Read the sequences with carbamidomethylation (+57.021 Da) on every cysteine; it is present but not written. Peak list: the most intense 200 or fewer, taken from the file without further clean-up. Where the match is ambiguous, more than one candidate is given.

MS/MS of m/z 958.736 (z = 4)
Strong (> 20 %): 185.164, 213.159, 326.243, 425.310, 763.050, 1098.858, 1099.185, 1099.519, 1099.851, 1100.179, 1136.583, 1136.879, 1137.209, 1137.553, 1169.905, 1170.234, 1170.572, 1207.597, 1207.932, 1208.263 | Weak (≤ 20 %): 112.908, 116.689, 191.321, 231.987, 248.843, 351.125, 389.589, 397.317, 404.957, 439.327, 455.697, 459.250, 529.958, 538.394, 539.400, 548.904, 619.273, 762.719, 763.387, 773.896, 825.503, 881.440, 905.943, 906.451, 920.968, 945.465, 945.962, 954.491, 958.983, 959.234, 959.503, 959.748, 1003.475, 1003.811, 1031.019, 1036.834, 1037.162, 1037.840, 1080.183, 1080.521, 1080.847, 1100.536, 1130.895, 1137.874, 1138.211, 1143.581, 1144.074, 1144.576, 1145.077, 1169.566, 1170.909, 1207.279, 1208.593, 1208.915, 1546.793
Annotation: y4 (459.250); y15^2+ (881.440); y16^2+ +Q (945.465); y20^2+ (1143.581); y20^3+ (762.719); y27^3+ (1036.834); y29^3+ +GE (1098.858); y31^3+ +VL (1169.566); y32^3+ +L (1207.279); b2 +VL (213.159); b3 +L (326.243); b4 +V (425.310); b5 +L (538.394); b8 +GET (825.503); b14 (1546.793); b14^2+ (773.896); b17-18^2+ (906.451); a2 (185.164); a4 (397.317); parent-17^4+ (954.491); int(LLVL) (439.327); b5 M+1 (539.400); y20^3+ M+1 (763.050); y20^3+ M+2 (763.387); y16^2+ M+1 (945.962); y27^3+ M+1 (1037.162); y29^3+ M+1 (1099.185); y29^3+ M+2 (1099.519); y29^3+ M+3 (1099.851); y20^2+ M+1 (1144.074); y20^2+ M+2 (1144.576); y20^2+ M+3 (1145.077); y31^3+ M+1 (1169.905); y31^3+ M+2 (1170.234); y31^3+ M+3 (1170.572)
Matches:
* VLLVLGETYGEKEDPEGLQDFNTESLHIVFPTNK | strong, 90%
PTMs: none | Calculated monoisotopic mass: 3830.9255 Da | Backbone bonds with an ion: 10 of 33 | From protein: Toll-like receptor 1 (TLR1, Q15399) | Organism: Homo sapiens

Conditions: Biological source: Homo sapiens. Digested with trypsin. How were the ions fragmented? By HCD.